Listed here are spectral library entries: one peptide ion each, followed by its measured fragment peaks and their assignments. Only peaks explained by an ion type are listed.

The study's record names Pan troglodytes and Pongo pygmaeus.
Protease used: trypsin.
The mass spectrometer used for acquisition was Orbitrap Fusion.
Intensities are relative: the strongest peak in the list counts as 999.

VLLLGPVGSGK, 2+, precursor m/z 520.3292
147.116 88 y(1)+
185.162 652 a(2)+
213.156 686 b(2)+
291.171 106 y(3)+
326.246 408 b(3)+
348.192 121 y(4)+
447.254 71 y(5)+
544.302 282 y(6)+
601.333 299 y(7)+
714.417 789 y(8)+
809.483 159 y(9)-H2O+
827.508 999 y(9)+
940.588 209 y(10)+
Assignment confidence: 0.99